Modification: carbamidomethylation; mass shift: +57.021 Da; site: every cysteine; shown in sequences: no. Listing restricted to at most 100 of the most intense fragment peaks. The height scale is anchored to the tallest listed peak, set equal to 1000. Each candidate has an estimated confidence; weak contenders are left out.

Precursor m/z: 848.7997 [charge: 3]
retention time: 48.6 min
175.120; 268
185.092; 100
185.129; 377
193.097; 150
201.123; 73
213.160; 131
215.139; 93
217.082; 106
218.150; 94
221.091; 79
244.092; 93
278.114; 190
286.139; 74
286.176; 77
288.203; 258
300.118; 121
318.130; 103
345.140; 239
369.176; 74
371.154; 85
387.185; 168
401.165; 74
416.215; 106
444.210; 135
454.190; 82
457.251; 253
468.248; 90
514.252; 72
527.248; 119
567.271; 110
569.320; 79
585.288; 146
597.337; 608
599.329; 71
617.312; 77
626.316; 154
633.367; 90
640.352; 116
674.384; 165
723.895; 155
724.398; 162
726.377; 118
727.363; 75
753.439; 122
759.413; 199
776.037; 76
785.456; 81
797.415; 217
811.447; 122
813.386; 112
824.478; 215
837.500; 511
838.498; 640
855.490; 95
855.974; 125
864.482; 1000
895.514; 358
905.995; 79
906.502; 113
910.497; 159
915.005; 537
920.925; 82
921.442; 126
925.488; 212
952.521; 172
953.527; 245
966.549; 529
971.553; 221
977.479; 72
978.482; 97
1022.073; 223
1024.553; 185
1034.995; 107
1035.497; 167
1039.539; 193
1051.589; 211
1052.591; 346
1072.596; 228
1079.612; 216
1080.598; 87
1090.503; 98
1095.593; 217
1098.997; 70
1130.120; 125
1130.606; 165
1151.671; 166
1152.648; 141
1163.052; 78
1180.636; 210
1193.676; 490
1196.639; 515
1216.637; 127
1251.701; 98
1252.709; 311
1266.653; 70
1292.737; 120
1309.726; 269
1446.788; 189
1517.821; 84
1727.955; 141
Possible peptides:
1) IATDTTLTPIAHLTAVNHSVAELR (99%)
Mods: none; Elemental formula: C111H186N32O36; Precursor mass error: +2.6 ppm; Intensity explained: 39%; Cleavages seen: 18 of 23; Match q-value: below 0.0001; Organism: Frankia alni; Observed mass: 2543.377 Da; Order not fixed by the main ion series: I1-A2, P9-I10, S19-E22
Fragment annotation:
864.48,y16^2
915.01,y17^2
1196.64,y11
185.13,b2
1309.73,y12
175.12,y1
288.20,y2
1072.60,y20^2
1022.07,y19^2
971.55,y18^2
1095.59,y10
925.49,y8
1180.64,y22^2
759.41,y14^2
1446.79,y13
1024.55,y9
387.19,int SVAE
674.38,y6
724.40,y13^2 isotope
723.90,y13^2
585.29,b6-H2O
1727.96,y16
855.97,y16-NH3^2
1130.12,y21^2
811.45,y7
300.12,int TDT-H2O
906.50,y17-NH3^2
318.13,int TDT
1080.60,b11-H2O
1517.82,y14
906.00,y17-H2O^2
286.18,b3

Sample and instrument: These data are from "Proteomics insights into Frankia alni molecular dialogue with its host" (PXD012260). The sample derives from Frankia alni ACN14a. Proteins briefly run into SDS-PAGE, excised as a single band, trypsin-digested; peptides analysed by nanoLC-MS/MS on a Q Exactive HF. The sample: strain: ACN14a. Cleaved with trypsin.